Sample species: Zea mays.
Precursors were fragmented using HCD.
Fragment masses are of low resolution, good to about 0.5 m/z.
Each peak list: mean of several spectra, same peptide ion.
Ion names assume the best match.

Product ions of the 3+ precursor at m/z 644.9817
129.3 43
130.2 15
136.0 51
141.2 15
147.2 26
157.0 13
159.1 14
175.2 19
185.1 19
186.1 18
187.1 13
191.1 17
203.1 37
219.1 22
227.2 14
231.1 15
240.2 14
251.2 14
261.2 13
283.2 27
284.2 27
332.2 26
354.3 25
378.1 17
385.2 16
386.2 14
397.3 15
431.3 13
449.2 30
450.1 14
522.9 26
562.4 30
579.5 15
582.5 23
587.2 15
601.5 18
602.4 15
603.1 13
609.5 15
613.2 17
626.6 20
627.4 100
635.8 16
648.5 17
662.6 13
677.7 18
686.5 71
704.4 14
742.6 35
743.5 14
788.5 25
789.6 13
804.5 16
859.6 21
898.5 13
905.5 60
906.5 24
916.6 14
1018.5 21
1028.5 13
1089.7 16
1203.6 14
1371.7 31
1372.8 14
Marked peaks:
mz,ion
129.3,y1-H2O
136.0,immonium Y
147.2,y1
203.1,a2
231.1,b2
284.2,y2
378.1,b3
397.3,y3
431.3,b4-H2O
449.2,b4
562.4,b5
582.5,y5
686.5,y12++
742.6,y6
743.5,y6 isotope
905.5,y7
906.5,y7 isotope
916.6,y16++
1018.5,y8
1028.5,b10
1089.7,y9
1203.6,y10
1371.7,y12
1372.8,y12 isotope
Suggested sequence: TEM(+15.99)AIPANALYC(+57.02)GQLHK (very high)
Molecular formula: C83H133N23O26S2; Theoretical neutral mass: 1931.9234 Da; Explained intensity: 46%